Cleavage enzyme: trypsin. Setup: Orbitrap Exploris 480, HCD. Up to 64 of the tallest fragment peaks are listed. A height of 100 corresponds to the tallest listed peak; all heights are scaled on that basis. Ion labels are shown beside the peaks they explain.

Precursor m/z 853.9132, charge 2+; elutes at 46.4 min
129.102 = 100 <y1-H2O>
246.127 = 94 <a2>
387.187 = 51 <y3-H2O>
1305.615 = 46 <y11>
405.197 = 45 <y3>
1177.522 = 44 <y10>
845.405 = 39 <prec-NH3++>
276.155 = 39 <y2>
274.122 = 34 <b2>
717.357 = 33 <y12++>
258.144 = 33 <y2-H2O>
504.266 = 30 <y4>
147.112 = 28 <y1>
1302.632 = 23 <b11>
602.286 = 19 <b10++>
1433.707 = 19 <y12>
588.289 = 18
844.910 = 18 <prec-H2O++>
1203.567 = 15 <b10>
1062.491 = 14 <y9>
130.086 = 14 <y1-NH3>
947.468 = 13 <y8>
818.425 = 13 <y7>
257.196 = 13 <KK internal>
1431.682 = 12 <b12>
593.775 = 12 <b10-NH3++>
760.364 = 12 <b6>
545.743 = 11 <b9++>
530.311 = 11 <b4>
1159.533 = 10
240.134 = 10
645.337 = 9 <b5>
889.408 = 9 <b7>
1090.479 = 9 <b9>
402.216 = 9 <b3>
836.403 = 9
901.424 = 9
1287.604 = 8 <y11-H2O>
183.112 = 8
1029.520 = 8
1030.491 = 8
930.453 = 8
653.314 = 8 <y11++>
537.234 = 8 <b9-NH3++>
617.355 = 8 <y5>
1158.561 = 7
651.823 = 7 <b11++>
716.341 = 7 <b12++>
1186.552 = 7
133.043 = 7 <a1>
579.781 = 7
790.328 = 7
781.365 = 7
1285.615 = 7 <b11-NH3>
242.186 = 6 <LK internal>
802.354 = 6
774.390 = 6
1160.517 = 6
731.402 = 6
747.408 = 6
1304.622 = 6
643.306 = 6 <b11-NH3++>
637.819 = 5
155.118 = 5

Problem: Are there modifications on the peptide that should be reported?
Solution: Yes. On the peptide: carbamidomethylation on C1.

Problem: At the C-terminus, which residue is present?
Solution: Lysine [K].

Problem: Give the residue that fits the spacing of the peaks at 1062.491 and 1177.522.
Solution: The match is aspartate (D): gap 115.031, residue mass 115.027.

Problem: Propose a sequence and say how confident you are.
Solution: C(+57.02)LKKDDESNLVEEK - 99%